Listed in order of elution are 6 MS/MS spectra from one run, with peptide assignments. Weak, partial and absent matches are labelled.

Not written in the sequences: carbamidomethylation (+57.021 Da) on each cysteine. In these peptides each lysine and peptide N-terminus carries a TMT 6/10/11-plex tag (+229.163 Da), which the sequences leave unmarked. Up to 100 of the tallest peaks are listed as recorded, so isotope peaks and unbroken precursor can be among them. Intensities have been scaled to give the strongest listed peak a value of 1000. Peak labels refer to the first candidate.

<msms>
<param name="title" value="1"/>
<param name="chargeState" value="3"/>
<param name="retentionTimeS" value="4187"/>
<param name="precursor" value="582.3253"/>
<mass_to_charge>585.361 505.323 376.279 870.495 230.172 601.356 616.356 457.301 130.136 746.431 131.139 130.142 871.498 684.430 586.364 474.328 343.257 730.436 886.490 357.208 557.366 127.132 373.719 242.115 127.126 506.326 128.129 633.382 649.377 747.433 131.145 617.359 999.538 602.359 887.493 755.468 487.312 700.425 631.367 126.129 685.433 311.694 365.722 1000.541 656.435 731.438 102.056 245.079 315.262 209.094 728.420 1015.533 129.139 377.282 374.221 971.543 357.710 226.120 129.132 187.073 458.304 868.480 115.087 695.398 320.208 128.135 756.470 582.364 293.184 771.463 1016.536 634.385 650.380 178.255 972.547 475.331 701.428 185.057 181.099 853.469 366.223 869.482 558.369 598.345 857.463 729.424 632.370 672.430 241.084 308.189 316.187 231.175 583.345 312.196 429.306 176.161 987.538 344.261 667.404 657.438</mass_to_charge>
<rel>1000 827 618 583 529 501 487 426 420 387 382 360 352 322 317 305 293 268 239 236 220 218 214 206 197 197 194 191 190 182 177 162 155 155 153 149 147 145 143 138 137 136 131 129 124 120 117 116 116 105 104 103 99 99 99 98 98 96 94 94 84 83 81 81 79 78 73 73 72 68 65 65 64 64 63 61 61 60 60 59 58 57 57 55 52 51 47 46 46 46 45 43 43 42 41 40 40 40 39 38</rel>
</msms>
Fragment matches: 376.279 is y1 +K, 505.323 is y2 +E, 633.382 is y3 +Q, 746.431 is y4 +P[Oxidation], 373.719 is y4++, 343.257 is b1 +L, 457.301 is b2 +N, 585.361 is b3 +Q, 684.430 is b4 +V, 755.468 is b5 +A, 870.495 is b6 +D, 999.538 is b7 +E, 487.312 is y2-H2O, 616.356 is y3-NH3, 308.189 is y3-H2O++, 728.420 is y4-H2O, 857.463 is y5-H2O, 667.404 is b4-NH3, 853.469 is b6-NH3, 315.262 is a1, 429.306 is a2, 557.366 is a3, 656.435 is a4, 971.543 is a7, 187.073 is internal AD, 242.115 is internal P[Oxidation]Q, 245.079 is internal DE, 102.056 is immonium E, 230.172 is cleaved tag, 126.129 is reporter ion, 127.126 is reporter ion, 127.132 is reporter ion, 128.129 is reporter ion, 128.135 is reporter ion, 129.132 is reporter ion, 129.139 is reporter ion, 130.136 is reporter ion, 130.142 is reporter ion, 131.139 is reporter ion, 131.145 is reporter ion, 231.175 is cleaved tag isotope, 344.261 is b1 isotope, 374.221 is y4++ isotope, 377.282 is y1 isotope, 458.304 is b2 isotope, 506.326 is y2 isotope, 558.369 is a3 isotope, 586.364 is b3 isotope, 617.359 is y3-NH3 isotope, 634.385 is y3 isotope, 657.438 is a4 isotope, 685.433 is b4 isotope, 729.424 is y4-H2O isotope, 747.433 is y4 isotope, 756.470 is b5 isotope, 871.498 is b6 isotope, 972.547 is a7 isotope, 1000.541 is b7 isotope
Call: LNQVADEP[Oxidation]QEK, 0.75

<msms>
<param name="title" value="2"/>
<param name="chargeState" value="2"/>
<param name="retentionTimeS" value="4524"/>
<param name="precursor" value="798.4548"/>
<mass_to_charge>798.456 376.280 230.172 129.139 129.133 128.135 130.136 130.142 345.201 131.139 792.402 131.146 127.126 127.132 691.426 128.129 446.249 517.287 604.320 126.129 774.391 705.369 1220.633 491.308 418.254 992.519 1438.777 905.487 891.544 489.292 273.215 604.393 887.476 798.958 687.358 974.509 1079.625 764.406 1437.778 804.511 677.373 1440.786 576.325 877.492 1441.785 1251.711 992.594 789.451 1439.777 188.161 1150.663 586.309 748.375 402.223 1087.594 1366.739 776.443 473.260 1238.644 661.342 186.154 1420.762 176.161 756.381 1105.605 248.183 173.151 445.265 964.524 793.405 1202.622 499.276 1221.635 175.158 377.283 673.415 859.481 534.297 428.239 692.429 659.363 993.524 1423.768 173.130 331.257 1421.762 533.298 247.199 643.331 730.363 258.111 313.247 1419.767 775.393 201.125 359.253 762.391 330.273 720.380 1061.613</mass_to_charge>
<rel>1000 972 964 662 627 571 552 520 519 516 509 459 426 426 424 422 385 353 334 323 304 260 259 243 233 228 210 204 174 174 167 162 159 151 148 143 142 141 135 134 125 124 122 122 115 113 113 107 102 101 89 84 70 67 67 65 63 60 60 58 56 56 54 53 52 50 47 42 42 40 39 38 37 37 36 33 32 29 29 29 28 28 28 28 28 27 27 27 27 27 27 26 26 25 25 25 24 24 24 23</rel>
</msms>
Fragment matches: 376.280 is y1 +K, 491.308 is y2 +D, 604.393 is y3 +L, 691.426 is y4 +S, 804.511 is y5 +I, 891.544 is y6 +S, 992.594 is y7 +T, 1079.625 is y8 +S, 1150.663 is y9 +A, 1251.711 is y10 +T, 345.201 is b1 +D, 446.249 is b2 +T, 517.287 is b3 +A, 604.320 is b4 +S, 705.369 is b5 +T, 792.402 is b6 +S, 905.487 is b7 +I, 992.519 is b8 +S, 1105.605 is b9 +L, 1220.633 is b10 +D, 359.253 is y1-NH3, 673.415 is y4-H2O, 1061.613 is y8-H2O, 428.239 is b2-H2O, 499.276 is b3-H2O, 586.309 is b4-H2O, 687.358 is b5-H2O, 774.391 is b6-H2O, 887.476 is b7-H2O, 974.509 is b8-H2O, 1087.594 is b9-H2O, 1202.622 is b10-H2O, 418.254 is a2, 489.292 is a3, 576.325 is a4, 677.373 is a5, 764.406 is a6, 877.492 is a7, 964.524 is a8, 789.451 is prec-H2O++, 798.456 is prec++, 173.130 is internal SI-CO, 201.125 is internal SI, 230.172 is cleaved tag, 126.129 is reporter ion, 127.126 is reporter ion, 127.132 is reporter ion, 128.129 is reporter ion, 128.135 is reporter ion, 129.133 is reporter ion, 129.139 is reporter ion, 130.136 is reporter ion, 130.142 is reporter ion, 131.139 is reporter ion, 131.146 is reporter ion, 377.283 is y1 isotope, 692.429 is y4 isotope, 775.393 is b6-H2O isotope, 793.405 is b6 isotope, 798.958 is prec++ isotope, 993.524 is b8 isotope, 1221.635 is b10 isotope
Call: DTASTSISLDK, 0.99
Modified residues: only the fixed ones
Elemental formula: C62[13C]8H120N14[15N]2O25
Mass error: +8.2 ppm
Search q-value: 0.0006

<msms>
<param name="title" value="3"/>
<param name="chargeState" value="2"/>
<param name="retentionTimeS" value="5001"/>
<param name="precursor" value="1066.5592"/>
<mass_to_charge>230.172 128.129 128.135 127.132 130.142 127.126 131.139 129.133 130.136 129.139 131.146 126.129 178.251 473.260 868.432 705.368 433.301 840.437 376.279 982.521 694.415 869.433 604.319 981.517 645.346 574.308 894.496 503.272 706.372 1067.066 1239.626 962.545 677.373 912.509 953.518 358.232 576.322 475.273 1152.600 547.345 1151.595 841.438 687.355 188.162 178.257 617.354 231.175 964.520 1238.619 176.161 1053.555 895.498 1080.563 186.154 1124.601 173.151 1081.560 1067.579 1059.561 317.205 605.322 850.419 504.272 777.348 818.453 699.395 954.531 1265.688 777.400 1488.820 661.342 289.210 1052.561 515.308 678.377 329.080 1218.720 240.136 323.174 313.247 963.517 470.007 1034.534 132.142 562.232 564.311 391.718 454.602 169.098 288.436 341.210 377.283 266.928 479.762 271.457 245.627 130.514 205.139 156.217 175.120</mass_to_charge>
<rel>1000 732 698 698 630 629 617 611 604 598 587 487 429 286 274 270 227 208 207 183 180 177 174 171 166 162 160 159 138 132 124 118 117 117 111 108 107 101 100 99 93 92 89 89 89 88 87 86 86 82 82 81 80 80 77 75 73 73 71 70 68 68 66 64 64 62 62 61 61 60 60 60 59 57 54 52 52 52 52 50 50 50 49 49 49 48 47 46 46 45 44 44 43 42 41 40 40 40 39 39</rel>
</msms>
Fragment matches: 376.279 is y1 +K, 433.301 is y2 +G, 547.345 is y3 +N, 694.415 is y4 +F, 894.496 is y6 +AE, 1080.563 is y8 +AD, 1151.595 is y9 +A, 317.205 is b1 +S, 503.272 is b3 +GE, 604.319 is b4 +T, 705.368 is b5 +T, 868.432 is b6 +Y, 981.517 is b7 +I, 1052.561 is b8 +A, 1238.619 is b10 +AD, 687.355 is b5-H2O, 850.419 is b6-H2O, 289.210 is a1, 475.273 is a3, 576.322 is a4, 677.373 is a5, 840.437 is a6, 953.518 is a7, 230.172 is cleaved tag, 126.129 is reporter ion, 127.126 is reporter ion, 127.132 is reporter ion, 128.129 is reporter ion, 128.135 is reporter ion, 129.133 is reporter ion, 129.139 is reporter ion, 130.136 is reporter ion, 130.142 is reporter ion, 131.139 is reporter ion, 131.146 is reporter ion, 132.142 is reporter ion isotope, 231.175 is cleaved tag isotope, 377.283 is y1 isotope, 504.272 is b3 isotope, 605.322 is b4 isotope, 678.377 is a5 isotope, 706.372 is b5 isotope, 841.438 is a6 isotope, 869.433 is b6 isotope, 895.498 is y6 isotope, 982.521 is b7 isotope, 1081.560 is y8 isotope, 1152.600 is y9 isotope, 1239.626 is b10 isotope
Call: SGETTYIAADAEFNGK, 0.99
Modified residues: only the fixed ones
Elemental formula: C88[13C]8H148N20[15N]2O32
Mass error: +9.3 ppm
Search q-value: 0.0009

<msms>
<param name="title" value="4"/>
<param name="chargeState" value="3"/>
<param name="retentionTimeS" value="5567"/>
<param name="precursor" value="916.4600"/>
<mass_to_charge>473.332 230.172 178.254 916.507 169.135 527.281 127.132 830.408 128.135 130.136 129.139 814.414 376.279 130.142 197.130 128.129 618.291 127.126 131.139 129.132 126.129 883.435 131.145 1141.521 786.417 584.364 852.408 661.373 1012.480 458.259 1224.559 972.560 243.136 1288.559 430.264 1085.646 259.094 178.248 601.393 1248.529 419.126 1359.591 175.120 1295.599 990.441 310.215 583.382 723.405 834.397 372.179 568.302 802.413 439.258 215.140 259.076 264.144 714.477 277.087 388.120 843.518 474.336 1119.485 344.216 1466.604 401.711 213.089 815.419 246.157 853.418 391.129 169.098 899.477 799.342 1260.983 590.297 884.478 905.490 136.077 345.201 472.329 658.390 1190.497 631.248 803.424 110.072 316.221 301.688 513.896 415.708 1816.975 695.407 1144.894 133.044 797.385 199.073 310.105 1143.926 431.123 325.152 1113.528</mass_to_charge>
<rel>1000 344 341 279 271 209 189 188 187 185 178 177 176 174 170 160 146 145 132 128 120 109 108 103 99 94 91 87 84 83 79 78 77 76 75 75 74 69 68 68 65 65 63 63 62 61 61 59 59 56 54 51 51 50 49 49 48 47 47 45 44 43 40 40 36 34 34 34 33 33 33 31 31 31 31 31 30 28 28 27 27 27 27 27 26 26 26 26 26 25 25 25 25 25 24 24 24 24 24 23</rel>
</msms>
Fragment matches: 376.279 is y1 +K, 473.332 is y2 +P, 601.393 is y3 +Q, 714.477 is y4 +L, 843.518 is y5 +E, 972.560 is y6 +E, 1085.646 is y7 +L, 344.216 is b1 +N, 458.259 is b2 +N, 618.291 is b3 +C, 830.408 is b5 +P[Oxidation]V, 990.441 is b6 +C, 1119.485 is b7 +E, 1248.529 is b8 +E, 1466.604 is b10 +M[Oxidation]A, 583.382 is y3-H2O, 584.364 is y3-NH3, 316.221 is a1, 430.264 is a2, 590.297 is a3, 802.413 is a5, 310.215 is internal PVL, 372.179 is internal LEE, 419.126 is internal CEE, 439.258 is internal PVLE, 568.302 is internal PVLEE, 631.248 is internal P[Oxidation]VCEE, 133.044 is immonium C(cam), 230.172 is cleaved tag, 126.129 is reporter ion, 127.126 is reporter ion, 127.132 is reporter ion, 128.129 is reporter ion, 128.135 is reporter ion, 129.132 is reporter ion, 129.139 is reporter ion, 130.136 is reporter ion, 130.142 is reporter ion, 131.139 is reporter ion, 131.145 is reporter ion, 474.336 is y2 isotope
Call: NNCP[Oxidation]VCEEM[Oxidation]APVLEELQPK, 0.70

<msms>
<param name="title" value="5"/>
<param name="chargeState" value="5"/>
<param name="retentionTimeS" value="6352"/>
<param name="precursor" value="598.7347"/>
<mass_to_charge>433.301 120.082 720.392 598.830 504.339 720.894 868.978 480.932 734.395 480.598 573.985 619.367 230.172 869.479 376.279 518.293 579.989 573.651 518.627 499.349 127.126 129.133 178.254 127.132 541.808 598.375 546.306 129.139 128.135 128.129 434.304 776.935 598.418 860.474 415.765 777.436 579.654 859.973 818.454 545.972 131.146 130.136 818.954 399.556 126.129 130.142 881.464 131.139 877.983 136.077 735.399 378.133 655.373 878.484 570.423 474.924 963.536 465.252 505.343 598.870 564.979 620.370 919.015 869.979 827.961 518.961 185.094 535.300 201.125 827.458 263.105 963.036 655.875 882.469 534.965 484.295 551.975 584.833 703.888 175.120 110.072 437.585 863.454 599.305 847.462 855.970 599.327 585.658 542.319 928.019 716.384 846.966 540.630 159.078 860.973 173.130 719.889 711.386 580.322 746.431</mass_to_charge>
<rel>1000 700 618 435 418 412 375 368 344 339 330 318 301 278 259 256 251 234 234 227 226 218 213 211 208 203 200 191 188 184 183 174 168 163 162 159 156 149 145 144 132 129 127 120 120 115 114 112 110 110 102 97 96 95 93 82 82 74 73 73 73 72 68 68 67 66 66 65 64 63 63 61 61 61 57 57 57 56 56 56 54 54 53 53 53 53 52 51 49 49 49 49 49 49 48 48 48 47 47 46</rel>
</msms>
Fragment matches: no ion series assigned
Call: no reliable match

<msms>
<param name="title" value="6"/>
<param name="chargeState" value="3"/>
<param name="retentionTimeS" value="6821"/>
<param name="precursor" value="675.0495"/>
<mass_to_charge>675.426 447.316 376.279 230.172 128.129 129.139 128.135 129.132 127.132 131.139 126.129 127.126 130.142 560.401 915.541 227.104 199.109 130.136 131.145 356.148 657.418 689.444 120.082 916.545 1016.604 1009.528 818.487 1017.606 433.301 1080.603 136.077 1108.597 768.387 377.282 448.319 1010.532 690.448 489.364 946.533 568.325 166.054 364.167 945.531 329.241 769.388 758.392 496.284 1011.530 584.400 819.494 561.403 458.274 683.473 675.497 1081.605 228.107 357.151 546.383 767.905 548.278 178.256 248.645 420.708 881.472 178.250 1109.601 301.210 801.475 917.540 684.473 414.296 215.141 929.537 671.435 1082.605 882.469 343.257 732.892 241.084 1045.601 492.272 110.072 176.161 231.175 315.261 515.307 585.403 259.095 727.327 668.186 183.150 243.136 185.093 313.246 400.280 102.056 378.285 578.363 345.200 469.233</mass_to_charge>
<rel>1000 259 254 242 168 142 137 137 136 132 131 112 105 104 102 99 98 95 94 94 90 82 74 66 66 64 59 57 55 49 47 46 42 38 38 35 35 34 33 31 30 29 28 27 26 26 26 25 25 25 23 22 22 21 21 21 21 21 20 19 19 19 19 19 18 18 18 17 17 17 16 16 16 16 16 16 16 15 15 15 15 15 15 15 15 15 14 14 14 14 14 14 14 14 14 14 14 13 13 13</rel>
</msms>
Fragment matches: 376.279 is y1 +K, 447.316 is y2 +A, 560.401 is y3 +I, 689.444 is y4 +E, 818.487 is y5 +E, 915.541 is y6 +P, 458.274 is y6++, 329.241 is b1 +V, 492.272 is b2 +M[Dioxidation], 768.387 is b4 +FE, 881.472 is b5 +L, 1009.528 is b7 +AG, 1108.597 is b8 +V, 671.435 is y4-H2O, 1080.603 is a8, 356.148 is internal PEE, 469.233 is internal PEEI, 102.056 is immonium E, 120.082 is immonium F, 230.172 is cleaved tag, 126.129 is reporter ion, 127.126 is reporter ion, 127.132 is reporter ion, 128.129 is reporter ion, 128.135 is reporter ion, 129.132 is reporter ion, 129.139 is reporter ion, 130.136 is reporter ion, 130.142 is reporter ion, 131.139 is reporter ion, 131.145 is reporter ion, 231.175 is cleaved tag isotope, 357.151 is internal PEE isotope, 377.282 is y1 isotope, 378.285 is y1 2nd isotope, 448.319 is y2 isotope, 561.403 is y3 isotope, 690.448 is y4 isotope, 769.388 is b4 isotope, 819.494 is y5 isotope, 882.469 is b5 isotope, 916.545 is y6 isotope, 917.540 is y6 2nd isotope, 1010.532 is b7 isotope, 1011.530 is b7 2nd isotope, 1081.605 is a8 isotope, 1082.605 is a8 2nd isotope, 1109.601 is b8 isotope
Call: VM[Dioxidation]FELAGVPEEIAK, 0.90
Modified residues: dioxidation on M2
Elemental formula: C86[13C]8H153N17[15N]2O27S
Mass error: +7.6 ppm
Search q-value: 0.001

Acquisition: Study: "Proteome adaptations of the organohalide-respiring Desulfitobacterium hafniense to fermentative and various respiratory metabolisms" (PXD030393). The analysed material came from Desulfitobacterium hafniense DCB-2. Experimental condition: strain: DCB-2; material: cells; extract: OFF-Gel peptide fraction; fraction: 01. Peptides were generated by digestion with trypsin. MS2 spectra: HCD, acquired on Orbitrap Fusion Lumos.